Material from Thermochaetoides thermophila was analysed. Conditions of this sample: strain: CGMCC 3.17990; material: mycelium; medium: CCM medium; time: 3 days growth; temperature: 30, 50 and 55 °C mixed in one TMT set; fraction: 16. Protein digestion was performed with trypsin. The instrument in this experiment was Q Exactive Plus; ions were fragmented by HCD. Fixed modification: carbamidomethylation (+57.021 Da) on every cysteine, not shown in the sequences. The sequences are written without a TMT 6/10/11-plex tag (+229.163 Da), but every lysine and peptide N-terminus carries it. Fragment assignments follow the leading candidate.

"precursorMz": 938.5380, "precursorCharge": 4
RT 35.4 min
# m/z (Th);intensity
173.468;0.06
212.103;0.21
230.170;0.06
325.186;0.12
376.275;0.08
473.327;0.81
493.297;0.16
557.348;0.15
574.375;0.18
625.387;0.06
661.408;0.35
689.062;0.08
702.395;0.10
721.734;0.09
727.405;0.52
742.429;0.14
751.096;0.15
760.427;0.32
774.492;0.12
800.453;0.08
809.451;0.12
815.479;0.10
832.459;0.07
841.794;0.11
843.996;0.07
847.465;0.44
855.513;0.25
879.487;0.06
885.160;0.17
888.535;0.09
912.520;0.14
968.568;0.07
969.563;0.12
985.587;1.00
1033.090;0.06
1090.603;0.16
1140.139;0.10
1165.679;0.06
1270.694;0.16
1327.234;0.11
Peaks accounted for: y1 +K (376.275) | y2 +P (473.327) | y3 +T (574.375) | y4 +S (661.408) | y5 +L (774.492) | y6 +N (888.535) | y7 +P (985.587) | y7(2+) (493.297) | b3 +VLD (557.348) | b5 +GQ (742.429) | b6 +L (855.513) | b9 +PVN (1165.679) | b11(2+) +HT (702.395) | b13(2+) +IL (815.479) | b14(2+) +G (843.996) | b15(2+) +H (912.520) | b17(2+) +LQ (1033.090) | b17(3+) (689.062) | b18(2+) +D (1090.603) | b18(3+) (727.405) | b19(2+) +V (1140.139) | b19(3+) (760.427) | b20(3+) +F (809.451) | b21(2+) +N (1270.694) | b21(3+) (847.465) | b22(2+) +L (1327.234) | b22(3+) (885.160) | y7-NH3 (968.568) | PN internal (212.103) | LPN internal (325.186) | cleaved tag (230.170)
Leading candidate: VLDGQLPVNHTILGHLQDVFNLLPNLSTPK (99%)
Monoisotopic mass: 3750.1238 Da
Share of listed intensity explained: 89%
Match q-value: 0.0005
Source protein: 26S proteasome regulatory subunit-like protein (CTHT_0005020, G0RY12)
Residues: 224-253
Observed mass: 3750.123 Da
Residues the ladder does not order: V1-D3, G4-Q5, P7-N9, H10-T11, L16-Q17